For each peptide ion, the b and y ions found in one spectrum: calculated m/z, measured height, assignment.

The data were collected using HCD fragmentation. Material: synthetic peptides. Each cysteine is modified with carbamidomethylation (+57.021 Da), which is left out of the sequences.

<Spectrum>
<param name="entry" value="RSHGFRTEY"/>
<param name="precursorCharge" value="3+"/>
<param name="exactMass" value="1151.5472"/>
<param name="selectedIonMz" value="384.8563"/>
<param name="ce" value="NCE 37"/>
<mass>182.081 191.103 219.614 244.140 371.199 381.199 421.723 438.221 568.273 715.341 772.362</mass>
<i>45 100 15 68 26 29 12 35 18 25 84</i>
<assignment>"y1" "b3++" "b4++" "b2" "b6++" "b3" "b7++" "b4" "y4" "y5" "y6"</assignment>
</Spectrum>

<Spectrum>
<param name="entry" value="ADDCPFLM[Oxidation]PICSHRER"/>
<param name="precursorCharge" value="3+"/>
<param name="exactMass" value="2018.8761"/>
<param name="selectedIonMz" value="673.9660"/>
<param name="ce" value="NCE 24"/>
<mass>175.119 187.071 302.098 462.129 527.764 601.282 657.824 731.358 779.885 859.900 917.413 974.927 1201.557</mass>
<i>2 4 7 8 9 8 9 7 100 8 10 1 1</i>
<assignment>"y1" "b2" "b3" "b4" "y8++" "y9++" "y10++" "y11++" "y12++" "y13++" "y14++" "y15++" "y9"</assignment>
</Spectrum>

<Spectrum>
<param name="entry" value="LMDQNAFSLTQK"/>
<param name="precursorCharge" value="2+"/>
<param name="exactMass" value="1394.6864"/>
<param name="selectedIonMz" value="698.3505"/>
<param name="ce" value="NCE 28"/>
<mass>147.113 245.132 275.171 360.159 376.219 488.217 489.303 518.775 576.335 602.260 641.808 673.297 723.404 794.441 820.366 907.398 908.484 1036.542 1121.530 1151.569 1249.588 1282.610</mass>
<i>10 25 10 18 32 6 12 3 38 5 7 7 60 39 2 1 52 21 3 100 2 15</i>
<assignment>"y1" "b2" "y2" "b3" "y3" "b4" "y4" "y9++" "y5" "b5" "y11++" "b6" "y6" "y7" "b7" "b8" "y8" "y9" "b10" "y10" "b11" "y11"</assignment>
</Spectrum>

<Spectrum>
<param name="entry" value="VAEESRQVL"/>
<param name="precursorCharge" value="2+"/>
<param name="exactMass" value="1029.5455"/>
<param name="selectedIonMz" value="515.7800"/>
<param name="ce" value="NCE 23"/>
<mass>132.102 171.113 231.170 300.155 359.229 400.698 429.198 430.727 450.233 466.246 602.362 672.331 731.405 800.390 860.447 899.458 931.484</mass>
<i>18 63 10 17 2 49 9 19 59 9 27 6 45 51 100 23 44</i>
<assignment>"y1" "b2" "y2" "b3" "y3" "b7++" "b4" "y7++" "b8++" "y8++" "y5" "b6" "y6" "b7" "y7" "b8" "y8"</assignment>
</Spectrum>

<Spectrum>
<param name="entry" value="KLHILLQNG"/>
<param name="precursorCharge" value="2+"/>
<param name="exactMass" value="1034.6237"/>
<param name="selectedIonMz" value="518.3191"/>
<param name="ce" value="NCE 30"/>
<mass>190.082 242.186 246.668 303.210 318.141 359.752 379.245 397.730 423.782 431.225 480.803 492.329 544.309 605.413 657.393 718.497 794.452 846.556 907.536</mass>
<i>100 17 1 16 43 35 43 2 89 21 44 70 16 86 9 83 11 83 2</i>
<assignment>"y2" "b2" "b4++" "b5++" "y3" "b6++" "b3" "y7++" "b7++" "y4" "b8++" "b4" "y5" "b5" "y6" "b6" "y7" "b7" "y8"</assignment>
</Spectrum>

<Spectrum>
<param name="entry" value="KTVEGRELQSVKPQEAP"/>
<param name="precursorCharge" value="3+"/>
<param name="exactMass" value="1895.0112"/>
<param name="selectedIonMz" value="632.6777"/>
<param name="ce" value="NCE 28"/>
<mass>116.071 187.108 521.288 541.262 614.338 678.386 719.886 784.407 833.942 855.457 855.463 884.465 890.981 1041.569 1227.669</mass>
<i>74 20 9 14 23 12 11 17 47 26 26 100 66 7 10</i>
<assignment>"y1" "y2" "b9++" "y5" "b11++" "b12++" "y13++" "y14++" "y15++" "y8" "b15++" "y16++" "b16++" "b9" "b11"</assignment>
</Spectrum>

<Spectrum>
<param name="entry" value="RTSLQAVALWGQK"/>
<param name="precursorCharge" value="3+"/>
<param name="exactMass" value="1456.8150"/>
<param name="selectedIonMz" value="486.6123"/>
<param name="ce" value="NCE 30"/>
<mass>147.113 275.171 293.669 329.188 332.193 345.188 378.722 414.240 458.272 518.272 586.331 592.333 631.356 657.368 702.393 756.436 801.462 827.473 872.499 940.557</mass>
<i>28 5 29 21 22 12 8 6 38 47 48 4 41 89 100 18 19 18 19 6</i>
<assignment>"y1" "y2" "b5++" "b6++" "y3" "b3" "b7++" "b8++" "b4" "y4" "b5" "b11++" "y5" "b6" "y6" "b7" "y7" "b8" "y8" "b9"</assignment>
</Spectrum>

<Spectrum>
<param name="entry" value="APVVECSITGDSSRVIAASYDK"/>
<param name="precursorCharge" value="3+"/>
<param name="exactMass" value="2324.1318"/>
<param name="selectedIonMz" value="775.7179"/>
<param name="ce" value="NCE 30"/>
<mass>147.113 169.097 262.140 268.166 367.234 425.203 496.277 512.235 555.301 583.272 598.817 654.309 656.307 684.841 735.365 767.393 791.907 835.423 836.422 856.423 866.462 871.941 915.439 979.960 1029.494 1079.028 1127.555 1196.627 1368.675 1469.723 1669.839</mass>
<i>18 65 25 65 27 6 16 17 3 11 17 16 5 11 28 13 18 32 19 4 3 3 68 93 100 39 4 4 7 10 3</i>
<assignment>"y1" "b2" "y2" "b3" "b4" "y3" "b5" "y4" "y10++" "y5" "y11++" "y6" "b6" "y13++" "y14++" "y7" "y15++" "y16++" "b16++" "b8" "y8" "b17++" "y17++" "y18++" "y19++" "y20++" "y21++" "y11" "y13" "y14" "y16"</assignment>
</Spectrum>

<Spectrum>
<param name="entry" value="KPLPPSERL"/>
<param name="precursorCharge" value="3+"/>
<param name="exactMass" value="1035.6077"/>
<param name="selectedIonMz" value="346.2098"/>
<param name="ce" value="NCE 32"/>
<mass>132.102 209.126 226.155 288.203 301.169 339.239 417.246 436.292 504.278 601.330 698.383</mass>
<i>4 10 20 15 3 100 15 26 58 45 3</i>
<assignment>"y1" "y3++" "b2" "y2" "y5++" "b3" "y3" "b4" "y4" "y5" "y6"</assignment>
</Spectrum>

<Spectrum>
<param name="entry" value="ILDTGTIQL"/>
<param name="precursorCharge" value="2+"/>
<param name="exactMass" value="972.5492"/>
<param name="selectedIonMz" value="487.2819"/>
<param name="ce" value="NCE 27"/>
<mass>132.102 227.175 260.160 601.319 714.403 842.462</mass>
<i>100 26 35 49 24 29</i>
<assignment>"y1" "b2" "y2" "b6" "b7" "b8"</assignment>
</Spectrum>

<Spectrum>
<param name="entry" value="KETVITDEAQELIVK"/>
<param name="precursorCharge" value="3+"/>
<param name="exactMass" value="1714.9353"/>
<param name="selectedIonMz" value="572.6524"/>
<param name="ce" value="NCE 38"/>
<mass>147.113 246.181 258.145 359.193 359.265 458.261 472.349 494.253 571.345 601.392 629.848 672.393 729.451 787.420 800.488 916.462 929.530 987.499 1244.600</mass>
<i>83 93 59 18 46 100 42 9 61 57 18 19 54 53 48 33 11 11 4</i>
<assignment>"y1" "y2" "b2" "b3" "y3" "b4" "y4" "b9++" "b5" "y5" "y11++" "b6" "y6" "b7" "y7" "b8" "y8" "b9" "b11"</assignment>
</Spectrum>

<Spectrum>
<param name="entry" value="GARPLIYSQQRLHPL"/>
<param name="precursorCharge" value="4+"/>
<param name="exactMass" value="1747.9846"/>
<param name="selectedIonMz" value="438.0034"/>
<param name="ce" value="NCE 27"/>
<mass>129.066 132.102 229.155 248.156 285.167 304.698 366.214 381.209 382.220 429.745 446.262 489.778 495.304 507.620 540.983 564.662 571.309 608.388 627.851 760.926</mass>
<i>5 33 76 3 9 2 4 4 4 2 5 39 100 6 4 3 87 22 9 2</i>
<assignment>"b2" "y1" "y2" "b5++" "b3" "b6++" "y3" "y9+++" "b4" "b8++" "y7++" "y8++" "b5" "b13+++" "y13+++" "y14+++" "y9++" "b6" "y10++" "b13++"</assignment>
</Spectrum>

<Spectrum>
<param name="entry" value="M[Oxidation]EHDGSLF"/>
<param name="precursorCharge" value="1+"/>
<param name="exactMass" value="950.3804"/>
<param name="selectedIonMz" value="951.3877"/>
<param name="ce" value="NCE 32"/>
<mass>414.144 529.171 586.193 673.225 675.310 786.309 804.352</mass>
<i>50 51 30 48 100 31 14</i>
<assignment>"b3" "b4" "b5" "b6" "y6" "b7" "y7"</assignment>
</Spectrum>

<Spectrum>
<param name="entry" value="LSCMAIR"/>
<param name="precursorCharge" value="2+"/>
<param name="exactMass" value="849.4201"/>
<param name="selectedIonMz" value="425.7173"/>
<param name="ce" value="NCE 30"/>
<mass>175.119 201.123 288.203 325.659 359.240 361.154 369.175 490.281 563.232 650.311 737.343</mass>
<i>17 49 7 13 29 2 2 44 1 78 100</i>
<assignment>"y1" "b2" "y2" "y5++" "y3" "b3" "y6++" "y4" "b5" "y5" "y6"</assignment>
</Spectrum>